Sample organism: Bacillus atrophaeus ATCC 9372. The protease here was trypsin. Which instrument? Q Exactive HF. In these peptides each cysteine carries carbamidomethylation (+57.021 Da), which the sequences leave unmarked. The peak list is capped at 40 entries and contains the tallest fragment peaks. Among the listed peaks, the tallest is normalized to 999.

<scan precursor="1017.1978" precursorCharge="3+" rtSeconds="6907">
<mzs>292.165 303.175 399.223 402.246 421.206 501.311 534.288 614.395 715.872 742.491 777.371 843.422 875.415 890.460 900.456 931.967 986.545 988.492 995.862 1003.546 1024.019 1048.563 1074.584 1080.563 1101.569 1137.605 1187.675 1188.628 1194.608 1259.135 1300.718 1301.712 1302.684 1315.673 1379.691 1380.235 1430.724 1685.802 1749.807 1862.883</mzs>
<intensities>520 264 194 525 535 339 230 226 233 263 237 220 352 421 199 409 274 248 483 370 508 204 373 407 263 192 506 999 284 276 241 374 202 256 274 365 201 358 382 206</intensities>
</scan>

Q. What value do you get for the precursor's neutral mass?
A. 3048.572 Da; that is (m/z − 1.00728) times 3.

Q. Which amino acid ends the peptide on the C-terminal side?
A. Arginine (R).

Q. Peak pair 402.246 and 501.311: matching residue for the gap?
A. The residue matching the gap of 99.065 is valine (V), residue mass 99.068.

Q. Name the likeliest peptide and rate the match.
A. YKELQDIIAILGM(ox)DELSDEDKLVVQR
Match confidence: 99%

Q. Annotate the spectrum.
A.
y(10): 1188.63
b(3): 421.21
y(3): 402.25
b(2): 292.17
y(18)++: 1024.02
b(10): 1187.68
p-CH4SO+++: 995.86
b(7): 890.46
y(16)++: 931.97
y(19)++: 1080.56
y(15): 1749.81
y(11): 1301.71
b(9): 1074.58
b(8): 1003.55
y(15)++: 875.42
y(4): 501.31
y(21)++: 1194.61
y(24)++: 1379.69
y(8): 986.55
y(2): 303.18
y(6): 742.49
y(9): 1101.57
b(23)-H2O++: 1315.67
y(17)++: 988.49
b(11): 1300.72
b(6): 777.37
y(12)++: 715.87
b(4): 534.29
y(5): 614.40
y(15)-CH4SO++: 843.42
y(16): 1862.88
y(19)-CH4SO++: 1048.56
y(12): 1430.72